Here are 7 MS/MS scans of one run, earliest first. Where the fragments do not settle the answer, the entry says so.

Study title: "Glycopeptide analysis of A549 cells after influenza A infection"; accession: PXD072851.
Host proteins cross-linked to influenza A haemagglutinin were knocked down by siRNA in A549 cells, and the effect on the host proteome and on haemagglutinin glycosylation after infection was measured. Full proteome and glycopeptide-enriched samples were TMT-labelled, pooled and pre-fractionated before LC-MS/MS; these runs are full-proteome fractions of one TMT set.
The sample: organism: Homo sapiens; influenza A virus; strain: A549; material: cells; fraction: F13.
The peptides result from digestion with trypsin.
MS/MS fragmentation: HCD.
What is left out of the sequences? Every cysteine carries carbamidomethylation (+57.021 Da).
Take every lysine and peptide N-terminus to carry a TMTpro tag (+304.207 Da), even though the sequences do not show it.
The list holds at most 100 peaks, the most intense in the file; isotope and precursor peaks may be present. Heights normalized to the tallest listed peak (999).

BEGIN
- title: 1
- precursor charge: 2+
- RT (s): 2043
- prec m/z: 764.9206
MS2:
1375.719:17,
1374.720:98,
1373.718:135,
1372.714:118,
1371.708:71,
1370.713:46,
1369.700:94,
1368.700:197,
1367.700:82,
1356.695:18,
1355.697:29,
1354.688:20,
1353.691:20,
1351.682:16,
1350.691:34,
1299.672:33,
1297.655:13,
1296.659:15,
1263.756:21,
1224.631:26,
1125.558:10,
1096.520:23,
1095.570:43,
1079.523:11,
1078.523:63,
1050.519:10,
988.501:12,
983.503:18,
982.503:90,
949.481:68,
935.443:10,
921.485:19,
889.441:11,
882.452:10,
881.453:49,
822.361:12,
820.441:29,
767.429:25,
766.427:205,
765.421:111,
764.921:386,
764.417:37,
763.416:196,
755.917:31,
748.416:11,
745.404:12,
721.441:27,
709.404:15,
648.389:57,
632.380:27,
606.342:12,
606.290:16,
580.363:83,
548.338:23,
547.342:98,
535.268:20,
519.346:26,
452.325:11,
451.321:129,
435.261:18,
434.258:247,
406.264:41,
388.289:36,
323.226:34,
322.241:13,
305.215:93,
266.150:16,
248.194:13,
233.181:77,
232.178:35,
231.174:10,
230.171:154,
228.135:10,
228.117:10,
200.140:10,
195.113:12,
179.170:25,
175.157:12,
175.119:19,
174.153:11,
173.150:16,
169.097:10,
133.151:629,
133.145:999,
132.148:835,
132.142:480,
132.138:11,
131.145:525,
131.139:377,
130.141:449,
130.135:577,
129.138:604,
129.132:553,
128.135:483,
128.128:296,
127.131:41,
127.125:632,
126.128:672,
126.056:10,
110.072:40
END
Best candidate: EITDGEEK
Confidence: 85%
Marked peaks:
ion	m/z
reporter ion	133.15
reporter ion	132.15
reporter ion	126.13
reporter ion	127.13
reporter ion	133.15
reporter ion	129.14
reporter ion	130.14
reporter ion	129.13
reporter ion	131.15
reporter ion	128.14
reporter ion	132.14
reporter ion	130.14
precursor²⁺	764.92
reporter ion	131.14
reporter ion	128.13
b1	434.26
y1	451.32
precursor²⁺ 13C	765.42
b2	547.34
tag ion	305.22
y6	982.50
y2	580.36
b6	949.48
b7	1078.52
b3	648.39
y5	881.45
a1	406.26
reporter ion	127.13
precursor-H2O²⁺	755.92
b5	820.44
a2	519.35
a6	921.49
b1 13C	435.26
y6 13C	983.50
y3	709.40
b4-H2O	745.40
y1 13C	452.33
b7 13C	1079.52
reporter ion	132.14
y4-H2O	748.42
y5 13C	882.45

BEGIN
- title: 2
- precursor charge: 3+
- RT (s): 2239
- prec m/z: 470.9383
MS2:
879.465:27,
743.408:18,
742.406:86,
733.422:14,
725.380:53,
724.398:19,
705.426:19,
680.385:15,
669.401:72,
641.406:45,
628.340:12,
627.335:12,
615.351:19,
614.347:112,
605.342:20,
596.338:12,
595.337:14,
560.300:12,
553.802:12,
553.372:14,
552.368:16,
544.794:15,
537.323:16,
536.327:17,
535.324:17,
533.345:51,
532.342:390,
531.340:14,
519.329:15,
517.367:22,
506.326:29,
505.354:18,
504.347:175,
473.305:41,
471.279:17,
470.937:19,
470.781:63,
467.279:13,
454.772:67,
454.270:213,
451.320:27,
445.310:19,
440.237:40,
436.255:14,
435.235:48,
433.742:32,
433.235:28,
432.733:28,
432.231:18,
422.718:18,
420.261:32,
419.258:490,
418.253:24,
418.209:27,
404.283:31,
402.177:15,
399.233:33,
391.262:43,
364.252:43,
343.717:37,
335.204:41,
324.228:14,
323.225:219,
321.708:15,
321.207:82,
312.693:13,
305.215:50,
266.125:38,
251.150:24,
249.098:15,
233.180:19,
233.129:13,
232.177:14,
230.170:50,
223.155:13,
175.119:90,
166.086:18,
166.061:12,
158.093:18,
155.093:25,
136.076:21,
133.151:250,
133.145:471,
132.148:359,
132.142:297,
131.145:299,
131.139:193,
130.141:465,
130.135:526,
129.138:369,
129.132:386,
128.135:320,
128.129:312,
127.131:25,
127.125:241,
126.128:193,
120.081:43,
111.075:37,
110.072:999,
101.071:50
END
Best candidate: no confident match

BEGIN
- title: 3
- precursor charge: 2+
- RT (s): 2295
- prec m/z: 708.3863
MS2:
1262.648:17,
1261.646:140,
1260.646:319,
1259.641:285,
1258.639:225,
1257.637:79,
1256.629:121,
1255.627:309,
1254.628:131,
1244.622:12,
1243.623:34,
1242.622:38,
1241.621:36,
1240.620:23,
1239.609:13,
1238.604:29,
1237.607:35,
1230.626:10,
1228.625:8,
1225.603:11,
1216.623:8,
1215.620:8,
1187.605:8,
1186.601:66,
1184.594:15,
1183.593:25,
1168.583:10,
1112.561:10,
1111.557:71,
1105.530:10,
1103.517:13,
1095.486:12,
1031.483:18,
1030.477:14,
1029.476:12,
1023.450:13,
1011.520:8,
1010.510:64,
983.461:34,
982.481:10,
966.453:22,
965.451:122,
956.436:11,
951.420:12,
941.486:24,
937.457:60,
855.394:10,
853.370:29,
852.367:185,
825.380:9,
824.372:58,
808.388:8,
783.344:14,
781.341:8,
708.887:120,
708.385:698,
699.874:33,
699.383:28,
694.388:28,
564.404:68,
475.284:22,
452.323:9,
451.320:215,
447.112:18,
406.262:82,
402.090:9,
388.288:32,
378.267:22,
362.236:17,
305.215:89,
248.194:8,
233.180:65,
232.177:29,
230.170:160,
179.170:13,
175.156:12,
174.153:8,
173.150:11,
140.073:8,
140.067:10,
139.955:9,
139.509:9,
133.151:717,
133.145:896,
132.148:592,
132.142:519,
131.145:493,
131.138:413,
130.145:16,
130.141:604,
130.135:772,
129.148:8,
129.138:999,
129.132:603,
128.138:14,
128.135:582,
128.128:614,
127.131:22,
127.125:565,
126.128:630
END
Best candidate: no confident match

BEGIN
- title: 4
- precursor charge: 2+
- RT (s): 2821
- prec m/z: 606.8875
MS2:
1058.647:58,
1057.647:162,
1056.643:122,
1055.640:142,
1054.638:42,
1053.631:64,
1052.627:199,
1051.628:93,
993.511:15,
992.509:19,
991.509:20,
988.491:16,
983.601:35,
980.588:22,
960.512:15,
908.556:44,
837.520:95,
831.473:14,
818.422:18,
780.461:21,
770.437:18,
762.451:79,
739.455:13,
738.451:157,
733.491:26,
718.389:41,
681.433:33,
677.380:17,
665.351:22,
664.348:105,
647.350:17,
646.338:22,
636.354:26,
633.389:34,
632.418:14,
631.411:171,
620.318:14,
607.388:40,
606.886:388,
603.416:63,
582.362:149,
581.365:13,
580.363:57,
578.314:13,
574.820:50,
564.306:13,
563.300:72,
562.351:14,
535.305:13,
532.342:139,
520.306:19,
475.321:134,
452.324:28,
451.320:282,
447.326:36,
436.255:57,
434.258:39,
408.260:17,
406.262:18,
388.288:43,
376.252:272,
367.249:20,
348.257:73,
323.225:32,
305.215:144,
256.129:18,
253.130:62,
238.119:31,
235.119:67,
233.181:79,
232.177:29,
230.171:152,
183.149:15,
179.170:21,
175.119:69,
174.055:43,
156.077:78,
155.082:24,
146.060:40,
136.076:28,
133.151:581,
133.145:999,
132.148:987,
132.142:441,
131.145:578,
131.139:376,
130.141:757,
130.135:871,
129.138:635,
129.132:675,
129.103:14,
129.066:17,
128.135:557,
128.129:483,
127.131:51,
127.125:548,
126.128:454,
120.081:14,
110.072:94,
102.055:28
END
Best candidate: unknown

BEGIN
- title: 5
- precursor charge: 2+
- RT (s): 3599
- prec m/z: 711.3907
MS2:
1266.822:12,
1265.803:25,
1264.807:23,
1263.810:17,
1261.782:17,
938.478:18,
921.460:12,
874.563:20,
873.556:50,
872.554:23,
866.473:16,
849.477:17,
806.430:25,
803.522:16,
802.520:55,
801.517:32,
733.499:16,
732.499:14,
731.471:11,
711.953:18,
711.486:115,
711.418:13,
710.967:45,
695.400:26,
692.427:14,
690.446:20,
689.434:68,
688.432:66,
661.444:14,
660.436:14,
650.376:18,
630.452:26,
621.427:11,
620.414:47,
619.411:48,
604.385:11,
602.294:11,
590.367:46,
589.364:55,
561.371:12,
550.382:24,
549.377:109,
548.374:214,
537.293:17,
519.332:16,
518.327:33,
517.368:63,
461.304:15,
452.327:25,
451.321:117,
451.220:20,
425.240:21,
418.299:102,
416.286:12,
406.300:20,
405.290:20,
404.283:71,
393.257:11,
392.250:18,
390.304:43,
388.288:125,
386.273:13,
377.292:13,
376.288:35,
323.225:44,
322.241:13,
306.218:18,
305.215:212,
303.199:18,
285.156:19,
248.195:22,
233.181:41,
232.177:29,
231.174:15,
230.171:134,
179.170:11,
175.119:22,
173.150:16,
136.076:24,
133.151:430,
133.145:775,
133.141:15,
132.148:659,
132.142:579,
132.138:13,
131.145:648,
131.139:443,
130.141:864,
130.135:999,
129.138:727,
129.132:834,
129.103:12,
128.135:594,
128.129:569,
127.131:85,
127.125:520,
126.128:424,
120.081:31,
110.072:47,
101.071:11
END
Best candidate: no reliable match
Seems to contain ions of: VNAVIAPK [z=2] - y1 451.32, b2 518.33, y2 548.37, b3 589.36, y3 619.41, b4 688.43, y4 732.50, b5 801.52, b6 872.55

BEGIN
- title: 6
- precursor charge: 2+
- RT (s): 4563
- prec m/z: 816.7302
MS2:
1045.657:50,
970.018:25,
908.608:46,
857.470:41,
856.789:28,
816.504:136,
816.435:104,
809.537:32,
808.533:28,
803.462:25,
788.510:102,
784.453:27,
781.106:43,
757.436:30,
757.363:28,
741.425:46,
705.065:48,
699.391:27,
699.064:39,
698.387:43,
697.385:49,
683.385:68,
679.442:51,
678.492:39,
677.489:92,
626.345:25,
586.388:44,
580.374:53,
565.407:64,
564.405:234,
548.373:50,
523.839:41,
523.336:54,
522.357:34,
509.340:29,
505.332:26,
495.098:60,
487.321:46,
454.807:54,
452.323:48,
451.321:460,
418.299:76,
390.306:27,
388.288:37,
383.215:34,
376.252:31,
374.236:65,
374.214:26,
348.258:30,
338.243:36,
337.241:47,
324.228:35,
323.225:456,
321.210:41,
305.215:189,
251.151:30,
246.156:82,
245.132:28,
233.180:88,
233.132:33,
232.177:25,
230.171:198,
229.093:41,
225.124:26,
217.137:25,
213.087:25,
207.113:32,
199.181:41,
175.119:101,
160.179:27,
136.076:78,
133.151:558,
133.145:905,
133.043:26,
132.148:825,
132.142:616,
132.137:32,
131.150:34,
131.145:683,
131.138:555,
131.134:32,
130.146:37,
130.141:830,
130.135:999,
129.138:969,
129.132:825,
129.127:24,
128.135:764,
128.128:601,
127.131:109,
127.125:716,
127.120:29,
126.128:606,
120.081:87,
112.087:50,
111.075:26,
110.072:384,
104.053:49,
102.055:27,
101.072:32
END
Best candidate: no peptide assigned

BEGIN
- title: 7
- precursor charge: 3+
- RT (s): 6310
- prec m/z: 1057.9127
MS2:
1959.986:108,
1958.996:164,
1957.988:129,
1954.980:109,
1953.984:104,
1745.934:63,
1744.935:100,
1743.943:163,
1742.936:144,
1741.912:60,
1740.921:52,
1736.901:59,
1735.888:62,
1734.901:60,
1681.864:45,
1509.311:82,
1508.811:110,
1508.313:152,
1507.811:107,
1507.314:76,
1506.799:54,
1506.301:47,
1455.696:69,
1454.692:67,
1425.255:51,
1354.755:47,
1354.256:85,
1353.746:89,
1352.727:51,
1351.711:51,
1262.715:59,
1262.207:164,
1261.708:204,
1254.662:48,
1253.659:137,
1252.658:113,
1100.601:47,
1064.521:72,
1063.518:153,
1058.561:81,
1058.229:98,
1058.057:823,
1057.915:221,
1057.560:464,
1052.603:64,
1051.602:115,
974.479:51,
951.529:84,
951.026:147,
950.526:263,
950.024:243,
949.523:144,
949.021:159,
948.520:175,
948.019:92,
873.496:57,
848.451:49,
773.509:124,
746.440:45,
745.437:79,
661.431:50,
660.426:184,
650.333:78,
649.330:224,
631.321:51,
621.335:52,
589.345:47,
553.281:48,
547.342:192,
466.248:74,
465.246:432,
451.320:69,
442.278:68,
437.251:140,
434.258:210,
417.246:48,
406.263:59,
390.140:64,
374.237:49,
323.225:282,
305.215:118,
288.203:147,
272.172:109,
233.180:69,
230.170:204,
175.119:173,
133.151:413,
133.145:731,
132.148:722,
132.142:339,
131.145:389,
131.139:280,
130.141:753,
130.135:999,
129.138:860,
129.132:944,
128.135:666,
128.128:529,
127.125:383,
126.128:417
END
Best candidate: no peptide assigned